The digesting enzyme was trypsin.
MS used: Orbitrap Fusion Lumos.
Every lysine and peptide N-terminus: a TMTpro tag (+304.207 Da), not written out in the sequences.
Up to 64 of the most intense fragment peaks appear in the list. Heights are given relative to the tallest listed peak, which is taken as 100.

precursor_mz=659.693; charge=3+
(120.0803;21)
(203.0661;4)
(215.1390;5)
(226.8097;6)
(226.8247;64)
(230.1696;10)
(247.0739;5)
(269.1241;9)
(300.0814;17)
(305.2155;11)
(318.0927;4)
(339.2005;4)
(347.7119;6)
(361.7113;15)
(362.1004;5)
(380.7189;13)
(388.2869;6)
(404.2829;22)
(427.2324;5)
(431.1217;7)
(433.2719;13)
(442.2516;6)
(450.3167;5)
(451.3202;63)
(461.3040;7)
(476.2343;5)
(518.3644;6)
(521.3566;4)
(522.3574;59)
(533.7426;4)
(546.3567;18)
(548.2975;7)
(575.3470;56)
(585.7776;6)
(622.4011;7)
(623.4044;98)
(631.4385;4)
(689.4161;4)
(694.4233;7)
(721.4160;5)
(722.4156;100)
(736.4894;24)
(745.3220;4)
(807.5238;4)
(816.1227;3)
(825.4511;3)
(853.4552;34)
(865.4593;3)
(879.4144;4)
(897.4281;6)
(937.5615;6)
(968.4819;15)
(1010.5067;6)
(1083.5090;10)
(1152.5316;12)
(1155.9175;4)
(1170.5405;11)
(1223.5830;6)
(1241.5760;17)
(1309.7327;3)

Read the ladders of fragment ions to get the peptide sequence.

The precursor, m/z 659.693 with charge state 3+, has neutral mass 1976.057 Da.

The y series goes from the C-terminus, and its starting value is water plus a proton (19.018):
y1 451.3202: +432.3024 = K(+304.21)
y2 522.3574: +71.0372 = A
y3 623.4044: +101.0470 = T
y4 736.4894: +113.0850 = L/I
y5 807.5238: +71.0344 = A
Delta mass, final y ion to intact peptide (MH+): 1169.54 = a stretch of undetermined residues

From the N-terminus, the b series, with one proton (1.007) as its origin:
b1 404.2829: +403.2756 = V with the terminal +304.21
b2 461.3040: +57.0211 = G
b3 575.3470: +114.0430 = N
b4 722.4156: +147.0686 = F
b5 853.4552: +131.0396 = M
b6 968.4819: +115.0267 = D
b7 1083.5090: +115.0271 = D
b8 1170.5405: +87.0315 = S
b9 1241.5760: +71.0355 = A

Matched to VGNFMDDSAITAK, 1976.053 Da calc. The ladders do not distinguish L from I.

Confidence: 0.99
Identified fragments: {"y(1)": 451.3202, "y(2)": 522.3574, "y(3)": 623.4044, "y(4)": 736.4894, "y(5)": 807.5238, "b(1)": 404.2829, "b(2)": 461.3040, "b(3)": 575.3470, "b(4)": 722.4156, "b(5)": 853.4552, "b(6)": 968.4819, "b(7)": 1083.5090, "b(8)": 1170.5405, "b(9)": 1241.5760, "b(8)-H2O": 1152.5316, "a(4)": 694.4233, "int. DS": 203.0661, "int. IT": 215.1390, "int. MD": 247.0739, "int. DDS-H2O": 300.0814, "int. DDS": 318.0927, "int. MDD": 362.1004, "Imm-F": 120.0803, "whole tag": 305.2155}